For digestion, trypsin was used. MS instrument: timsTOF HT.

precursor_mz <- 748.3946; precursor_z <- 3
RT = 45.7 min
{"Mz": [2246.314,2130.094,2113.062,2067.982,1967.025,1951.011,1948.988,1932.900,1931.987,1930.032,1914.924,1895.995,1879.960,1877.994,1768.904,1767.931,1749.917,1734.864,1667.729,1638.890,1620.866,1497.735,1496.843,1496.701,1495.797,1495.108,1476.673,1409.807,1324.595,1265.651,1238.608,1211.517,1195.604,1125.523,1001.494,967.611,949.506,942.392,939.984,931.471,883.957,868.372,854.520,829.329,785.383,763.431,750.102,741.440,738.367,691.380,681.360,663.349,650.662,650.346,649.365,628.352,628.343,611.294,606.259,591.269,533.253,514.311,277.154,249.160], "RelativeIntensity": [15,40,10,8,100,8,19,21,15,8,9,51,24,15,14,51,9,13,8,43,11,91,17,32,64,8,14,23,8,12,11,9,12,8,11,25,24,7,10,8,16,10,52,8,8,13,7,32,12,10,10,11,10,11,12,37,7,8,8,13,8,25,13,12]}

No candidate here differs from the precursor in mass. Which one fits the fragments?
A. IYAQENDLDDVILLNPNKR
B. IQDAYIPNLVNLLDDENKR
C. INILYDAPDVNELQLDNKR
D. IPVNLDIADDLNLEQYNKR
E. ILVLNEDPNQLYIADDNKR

Answer: A
Matched b and y ion counts: 12 for A, 2 for B, 1 for C, 1 for D and 1 for E.

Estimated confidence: 0.99
Annotated peaks: 249.160 is a2, 277.154 is b2, 514.311 is y4, 628.352 is y5, 741.440 is y6, 854.520 is y7, 939.984 is y16-17(2+), 967.611 is y8, 1409.807 is y12, 1620.866 is y14-18, 1638.890 is y14, 1749.917 is y15-18, 1767.931 is y15, 1877.994 is y16-18, 1895.995 is y16, 1948.988 is y17-18, 1967.025 is y17, 2113.062 is y18-17, 2130.094 is y18